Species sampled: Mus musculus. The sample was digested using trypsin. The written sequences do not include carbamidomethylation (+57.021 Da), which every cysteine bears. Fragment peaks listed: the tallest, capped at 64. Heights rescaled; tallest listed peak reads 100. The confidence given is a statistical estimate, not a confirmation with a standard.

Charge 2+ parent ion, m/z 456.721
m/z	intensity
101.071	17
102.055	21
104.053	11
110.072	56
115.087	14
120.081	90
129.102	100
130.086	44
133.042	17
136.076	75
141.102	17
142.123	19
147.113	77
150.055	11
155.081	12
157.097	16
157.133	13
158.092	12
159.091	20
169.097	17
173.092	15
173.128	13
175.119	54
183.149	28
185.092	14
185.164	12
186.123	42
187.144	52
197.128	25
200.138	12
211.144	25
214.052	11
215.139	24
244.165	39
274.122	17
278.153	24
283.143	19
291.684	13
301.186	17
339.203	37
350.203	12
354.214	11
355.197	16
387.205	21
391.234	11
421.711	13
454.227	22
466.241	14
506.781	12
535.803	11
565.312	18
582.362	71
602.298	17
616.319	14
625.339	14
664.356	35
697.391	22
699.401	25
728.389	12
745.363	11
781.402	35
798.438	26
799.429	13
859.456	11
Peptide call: TM[Oxidation]CLIMK [0.90]
Mods: oxidation on M2 | Elemental formula: C37H69N9O11S3 | Calculated mass: 911.4279 Da | Share of listed intensity explained: 21% | Species: Mus musculus | Observed mass: 911.427 Da
Labelled peaks:
101.071	17	?
102.055	21	?
104.053	11	immonium M
110.072	56	?
115.087	14	?
120.081	90	?
129.102	100	y1-H2O
130.086	44	y1-NH3
133.042	17	immonium C(cam)
136.076	75	?
141.102	17	?
142.123	19	?
147.113	77	y1
150.055	11	?
155.081	12	?
157.097	16	?
157.133	13	?
158.092	12	?
159.091	20	?
169.097	17	?
173.092	15	?
173.128	13	?
175.119	54	?
183.149	28	?
185.092	14	b2-CH4SO
185.164	12	?
186.123	42	?
187.144	52	?
197.128	25	?
200.138	12	?
211.144	25	?
214.052	11	?
215.139	24	?
244.165	39	?
274.122	17	?
278.153	24	y2
283.143	19	?
291.684	13	?
301.186	17	?
339.203	37	?
350.203	12	?
354.214	11	?
355.197	16	?
387.205	21	?
391.234	11	y3
421.711	13	?
454.227	22	?
466.241	14	?
506.781	12	?
535.803	11	?
565.312	18	?
582.362	71	?
602.298	17	?
616.319	14	?
625.339	14	?
664.356	35	y5
697.391	22	?
699.401	25	?
728.389	12	?
745.363	11	?
781.402	35	?
798.438	26	?
799.429	13	?
859.456	11	?